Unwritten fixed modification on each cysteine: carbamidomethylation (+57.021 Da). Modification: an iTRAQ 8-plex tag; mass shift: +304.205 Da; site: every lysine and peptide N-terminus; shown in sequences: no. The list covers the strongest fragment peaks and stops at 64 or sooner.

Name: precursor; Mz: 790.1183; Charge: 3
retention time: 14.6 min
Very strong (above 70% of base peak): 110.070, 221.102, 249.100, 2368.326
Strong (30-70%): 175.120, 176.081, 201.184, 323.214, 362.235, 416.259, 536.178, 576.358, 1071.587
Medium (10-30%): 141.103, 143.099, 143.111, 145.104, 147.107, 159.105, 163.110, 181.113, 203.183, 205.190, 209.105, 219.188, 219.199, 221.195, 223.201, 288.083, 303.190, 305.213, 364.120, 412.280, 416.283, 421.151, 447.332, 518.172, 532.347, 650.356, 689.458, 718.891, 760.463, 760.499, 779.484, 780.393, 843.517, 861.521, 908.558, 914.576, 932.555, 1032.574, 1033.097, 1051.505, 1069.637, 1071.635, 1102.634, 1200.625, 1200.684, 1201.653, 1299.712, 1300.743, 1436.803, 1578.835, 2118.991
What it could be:
1) GITIATAHVEYETAKR	confident
Chemical formula: C91[13C]14H174N28[15N]2O31; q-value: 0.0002
Peak annotations: imm H = 110.07, b1 = 362.24, y1 = 175.12, b3 = 576.36, b7-18 = 914.58, b6-18 = 843.52, b7 = 932.56, y5 = 908.56, tag ion = 305.21, b4 = 689.46, b6 = 861.52, y8 = 1299.71, b5 = 760.50, b8 = 1069.64, a2 = 447.33, y9 = 1436.80, y9^2 = 718.89, y8^2 = 650.36

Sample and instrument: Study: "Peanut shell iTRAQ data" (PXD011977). The sample comes from Arachis hypogaea. Digestion protease: trypsin. Spectrometer: TripleTOF 5600.